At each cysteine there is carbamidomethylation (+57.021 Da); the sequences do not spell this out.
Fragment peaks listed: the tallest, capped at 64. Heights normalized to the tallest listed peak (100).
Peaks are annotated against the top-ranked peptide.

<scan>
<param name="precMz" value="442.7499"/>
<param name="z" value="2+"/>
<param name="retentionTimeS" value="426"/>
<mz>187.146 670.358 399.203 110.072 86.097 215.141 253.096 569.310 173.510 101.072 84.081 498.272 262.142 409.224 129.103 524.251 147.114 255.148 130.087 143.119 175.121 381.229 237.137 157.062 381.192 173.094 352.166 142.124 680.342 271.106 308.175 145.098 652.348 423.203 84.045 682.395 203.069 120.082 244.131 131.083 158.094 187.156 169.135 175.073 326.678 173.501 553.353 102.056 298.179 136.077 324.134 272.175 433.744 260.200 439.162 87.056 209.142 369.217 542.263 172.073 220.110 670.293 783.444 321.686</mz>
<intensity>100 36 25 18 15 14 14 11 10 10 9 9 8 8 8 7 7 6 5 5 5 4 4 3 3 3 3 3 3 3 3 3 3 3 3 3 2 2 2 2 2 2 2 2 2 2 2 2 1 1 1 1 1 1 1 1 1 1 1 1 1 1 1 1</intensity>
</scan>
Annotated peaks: y1 at 147.114; y2 at 262.142; y3 at 399.203; y4 at 498.272; y5 at 569.310; y6 at 670.358; y7 at 783.444; b2 at 215.141; y1-H2O at 129.103; y1-NH3 at 130.087; y2-H2O at 244.131; y3-H2O at 381.192; y6-H2O at 652.348; y6-H2O²⁺ at 326.678; b3-H2O at 298.179; b4-H2O at 369.217; a2 at 187.146; p-H2O²⁺ at 433.744; internal TA-CO at 145.098; internal TA at 173.094; internal VH-CO at 209.142; internal VH at 237.137; internal HD at 253.096; internal AVH at 308.175; internal VHD at 352.166; internal TAVH at 409.224; internal AVHD at 423.203; Imm-K-NH3 at 84.081; Imm-L/I at 86.097; Imm-H at 110.072
Matches:
  TLTAVHDK (99%)
Formula: C38H65N11O13 | Bonds covered: 7 of 7 | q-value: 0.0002

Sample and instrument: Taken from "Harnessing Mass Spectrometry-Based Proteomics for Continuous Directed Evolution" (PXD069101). The sample originates from Saccharomyces cerevisiae. Recorded for this sample: method: nano C18 LC, Orbitrap Fusion DDA, label-free. The proteins were cleaved with trypsin. How were the ions fragmented? By HCD.